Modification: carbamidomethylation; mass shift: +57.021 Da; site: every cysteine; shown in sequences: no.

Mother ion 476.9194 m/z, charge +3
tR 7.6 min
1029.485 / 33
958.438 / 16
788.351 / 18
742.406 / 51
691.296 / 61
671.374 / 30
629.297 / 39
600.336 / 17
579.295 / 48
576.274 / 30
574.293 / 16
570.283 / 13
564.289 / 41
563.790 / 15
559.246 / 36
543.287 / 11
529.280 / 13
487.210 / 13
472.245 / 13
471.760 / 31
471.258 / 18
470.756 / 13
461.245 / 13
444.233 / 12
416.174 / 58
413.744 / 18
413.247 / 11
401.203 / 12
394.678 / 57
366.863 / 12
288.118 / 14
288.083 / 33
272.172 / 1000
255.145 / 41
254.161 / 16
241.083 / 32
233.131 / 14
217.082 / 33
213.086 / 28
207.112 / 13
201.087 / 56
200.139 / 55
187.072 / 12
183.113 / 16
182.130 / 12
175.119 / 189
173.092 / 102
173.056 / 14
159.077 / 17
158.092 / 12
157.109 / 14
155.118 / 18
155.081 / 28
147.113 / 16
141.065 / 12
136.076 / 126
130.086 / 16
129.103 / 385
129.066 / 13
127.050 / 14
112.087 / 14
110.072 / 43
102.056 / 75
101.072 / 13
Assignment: KASEIAAAKDGDPR
P(correct): 0.99
Modified residues: none; Molecular formula: C59H101N19O22; Calculated mass: 1427.7369 Da; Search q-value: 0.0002; Source protein: Peptidase, M16 (Pitrilysin) family (MXAN_0792, Q1DE68); Organism: Myxococcus xanthus; Order not shown by the fragments: K1-A2, S3-A6, D10-D12
Peaks accounted for: 175.12 y1+, 272.17 y2+, 559.25 y5+, 200.14 b2+, 600.34 b6+, 671.37 b7+, 742.41 b8+, 579.30 b12++, 157.11 y1-H2O+, 158.09 y1-NH3+, 254.16 y2-H2O+, 255.15 y2-NH3+, 182.13 b2-H2O+, 183.11 b2-NH3+, 570.28 b12-H2O++, 141.07 internal AS-H2O, 159.08 internal AS, 173.06 internal DG, 213.09 internal DP, 217.08 internal SE, 288.08 internal DGD, 288.12 internal ASE, 401.20 internal ASEI, 416.17 internal KDGD, 102.06 E immonium, 112.09 R-NH3 immonium

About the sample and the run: The material is from Myxococcus xanthus DK 1622. Recorded for this sample: strain: DK1622 derivative. Proteolysis was carried out with trypsin. The experiment used Q Exactive as its mass spectrometer.